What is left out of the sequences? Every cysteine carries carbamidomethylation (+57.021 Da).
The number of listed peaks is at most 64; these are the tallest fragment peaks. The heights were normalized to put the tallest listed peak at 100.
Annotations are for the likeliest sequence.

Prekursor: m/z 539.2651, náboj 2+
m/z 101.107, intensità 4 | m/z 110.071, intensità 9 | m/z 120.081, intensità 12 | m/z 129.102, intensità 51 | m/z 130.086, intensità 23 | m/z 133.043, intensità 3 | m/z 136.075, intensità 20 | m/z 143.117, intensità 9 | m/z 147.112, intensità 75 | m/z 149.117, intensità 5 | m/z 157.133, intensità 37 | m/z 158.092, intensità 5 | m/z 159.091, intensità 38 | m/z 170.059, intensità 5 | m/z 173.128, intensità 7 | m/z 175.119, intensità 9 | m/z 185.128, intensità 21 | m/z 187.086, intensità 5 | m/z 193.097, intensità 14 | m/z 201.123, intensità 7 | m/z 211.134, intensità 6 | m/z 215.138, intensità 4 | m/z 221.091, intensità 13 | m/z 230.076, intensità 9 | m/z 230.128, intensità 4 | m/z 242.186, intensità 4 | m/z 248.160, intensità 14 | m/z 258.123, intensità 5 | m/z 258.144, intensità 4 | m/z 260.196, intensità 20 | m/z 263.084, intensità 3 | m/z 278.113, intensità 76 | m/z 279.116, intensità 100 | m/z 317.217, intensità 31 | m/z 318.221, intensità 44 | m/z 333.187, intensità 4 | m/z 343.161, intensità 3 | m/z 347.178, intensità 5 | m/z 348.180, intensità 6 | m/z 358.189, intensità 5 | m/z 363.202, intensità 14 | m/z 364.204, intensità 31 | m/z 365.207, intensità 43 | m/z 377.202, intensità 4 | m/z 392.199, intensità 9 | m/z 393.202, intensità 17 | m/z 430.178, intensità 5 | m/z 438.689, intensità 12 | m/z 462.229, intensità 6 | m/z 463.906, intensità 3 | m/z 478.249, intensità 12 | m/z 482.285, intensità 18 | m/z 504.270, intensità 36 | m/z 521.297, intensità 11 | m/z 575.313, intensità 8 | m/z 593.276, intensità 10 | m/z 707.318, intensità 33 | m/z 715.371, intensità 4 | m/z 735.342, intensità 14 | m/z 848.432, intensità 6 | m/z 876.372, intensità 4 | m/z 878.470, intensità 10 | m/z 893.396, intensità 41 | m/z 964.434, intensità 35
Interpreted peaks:
y1: 147.112
y2: 248.160
y3: 377.202
y4: 478.249
y5: 593.276
y6: 707.318
y7: 893.396
y8: 964.434
b2: 185.128
y1-18: 129.102
y1-17: 130.086
y7-17: 876.372
y7-17^2: 438.689
a2: 157.133
Imm-K: 101.107
Imm-W: 159.091
Potential peptides:
1. IAWNDTETK: 99%
PTMs: none
Elemental formula: C47H72N12O17
Calculated monoisotopic mass: 1076.5138 Da
Bonds covered: 8 of 8
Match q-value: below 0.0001
Protein: Propionyl-CoA carboxylase alpha chain, mitochondrial (LOC116286391, A0A6P8GWY6)
Observed mass: 1076.516 Da
Order not shown by the fragments: none

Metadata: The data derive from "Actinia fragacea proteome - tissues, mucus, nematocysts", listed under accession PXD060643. Sample organism: Actinia fragacea. The proteins were cleaved with trypsin. Which instrument? Q Exactive HF.